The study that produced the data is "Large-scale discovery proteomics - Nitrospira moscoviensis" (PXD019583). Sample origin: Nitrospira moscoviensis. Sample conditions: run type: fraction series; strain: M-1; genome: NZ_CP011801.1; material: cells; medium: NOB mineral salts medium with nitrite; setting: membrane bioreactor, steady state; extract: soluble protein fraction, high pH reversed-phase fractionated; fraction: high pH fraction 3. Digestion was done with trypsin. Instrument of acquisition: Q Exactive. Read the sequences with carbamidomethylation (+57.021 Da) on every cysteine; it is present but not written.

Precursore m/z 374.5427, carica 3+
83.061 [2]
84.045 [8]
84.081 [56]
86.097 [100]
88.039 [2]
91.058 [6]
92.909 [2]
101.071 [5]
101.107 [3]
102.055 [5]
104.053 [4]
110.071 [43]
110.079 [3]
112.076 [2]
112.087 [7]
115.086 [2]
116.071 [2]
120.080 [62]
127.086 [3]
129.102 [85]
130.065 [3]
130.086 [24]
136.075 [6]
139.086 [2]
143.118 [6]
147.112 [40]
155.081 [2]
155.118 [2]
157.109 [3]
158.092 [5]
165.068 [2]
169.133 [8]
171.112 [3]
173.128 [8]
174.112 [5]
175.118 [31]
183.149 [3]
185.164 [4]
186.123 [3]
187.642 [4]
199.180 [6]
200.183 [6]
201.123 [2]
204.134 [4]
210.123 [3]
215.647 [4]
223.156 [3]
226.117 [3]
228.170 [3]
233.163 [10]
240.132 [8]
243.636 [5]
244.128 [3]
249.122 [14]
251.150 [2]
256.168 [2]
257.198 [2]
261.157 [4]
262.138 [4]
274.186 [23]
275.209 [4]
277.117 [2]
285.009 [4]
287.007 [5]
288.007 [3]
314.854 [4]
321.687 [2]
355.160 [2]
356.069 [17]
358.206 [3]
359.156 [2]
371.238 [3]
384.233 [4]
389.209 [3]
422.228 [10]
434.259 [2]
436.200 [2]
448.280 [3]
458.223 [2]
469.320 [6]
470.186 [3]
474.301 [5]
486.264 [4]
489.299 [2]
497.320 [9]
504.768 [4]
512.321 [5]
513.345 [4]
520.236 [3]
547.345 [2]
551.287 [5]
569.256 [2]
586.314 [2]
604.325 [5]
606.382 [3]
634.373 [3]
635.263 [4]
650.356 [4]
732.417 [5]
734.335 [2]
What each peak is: 147.112 = y1, 275.209 = y2, 187.642 = y3^2, 489.299 = y4, 604.325 = y5, 732.417 = y6, 504.768 = y8^2, 261.157 = b2, 129.102 = y1-H2O, 130.086 = y1-NH3, 586.314 = y5-H2O, 358.206 = y6-NH3^2, 422.228 = y7-H2O^2, 233.163 = a2, 359.156 = internal KDD, 458.223 = internal KDDV, 520.236 = internal FEKD, 84.045 = immonium E-H2O, 84.081 = immonium K-NH3, 86.097 = immonium L/I, 88.039 = immonium D, 101.107 = immonium K, 102.055 = immonium E, 120.080 = immonium F
Peptide: LFEKDDVKK [confident, 99%]
Mods: none
Formula: C51H84N12O16
Intensity explained: 53%
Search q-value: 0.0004
Protein match: Uncharacterized protein (NITMOv2_1100, A0A0K2G985)
Residues: 32-40
Species: Nitrospira moscoviensis